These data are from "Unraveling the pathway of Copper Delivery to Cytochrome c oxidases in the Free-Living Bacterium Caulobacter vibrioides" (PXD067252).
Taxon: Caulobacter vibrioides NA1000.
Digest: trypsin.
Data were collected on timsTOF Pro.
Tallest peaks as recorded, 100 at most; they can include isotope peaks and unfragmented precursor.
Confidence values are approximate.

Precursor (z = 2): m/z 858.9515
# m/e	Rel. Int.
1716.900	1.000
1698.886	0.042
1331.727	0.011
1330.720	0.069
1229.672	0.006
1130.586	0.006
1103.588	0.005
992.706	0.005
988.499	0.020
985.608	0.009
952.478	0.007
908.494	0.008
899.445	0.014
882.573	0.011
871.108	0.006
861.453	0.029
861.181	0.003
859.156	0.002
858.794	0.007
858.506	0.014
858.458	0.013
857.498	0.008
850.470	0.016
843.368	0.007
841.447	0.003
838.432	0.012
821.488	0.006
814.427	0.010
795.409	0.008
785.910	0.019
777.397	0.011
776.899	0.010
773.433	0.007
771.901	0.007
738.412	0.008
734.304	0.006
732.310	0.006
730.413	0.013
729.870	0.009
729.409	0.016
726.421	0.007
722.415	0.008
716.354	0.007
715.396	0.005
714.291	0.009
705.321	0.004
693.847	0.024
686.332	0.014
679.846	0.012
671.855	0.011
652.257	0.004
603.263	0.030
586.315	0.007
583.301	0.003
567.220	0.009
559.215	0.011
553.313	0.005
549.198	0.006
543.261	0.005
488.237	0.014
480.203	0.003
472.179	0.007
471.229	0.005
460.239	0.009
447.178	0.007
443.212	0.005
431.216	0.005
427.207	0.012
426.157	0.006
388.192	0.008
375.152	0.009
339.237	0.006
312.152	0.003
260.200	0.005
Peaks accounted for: 260.20 (y2 +LK) | 729.41 (y7) | 985.61 (y9 +KK) | 1229.67 (y11 +DE) | 1330.72 (y12 +T) | 722.42 (y13++ +I) | 488.24 (b5) | 603.26 (b6 +D) | 732.31 (b7 +E) | 988.50 (b9 +KK) | 693.85 (b13++) | 785.91 (b15++ +AL) | 714.29 (b7-H2O) | 843.37 (b8-NH3) | 776.90 (b15-H2O++) | 777.40 (b15-NH3++) | 460.24 (a5) | 1716.90 (precursor) | 730.41 (y7 iso1) | 1331.73 (y12 iso1)
Best candidate: GDTITDEKKPTAEALK [0.90]
Elemental formula: C73H125N19O28; Monoisotopic mass: 1715.8941 Da; Precursor mass error: -3.3 ppm; Cleavages seen: 9 of 15; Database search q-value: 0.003; Taxon: Caulobacter vibrioides; Measured neutral mass: 1715.888 Da; Specificity: one end was not made by the enzyme; Order not fixed by the main ion series: G1-T3, P10-E13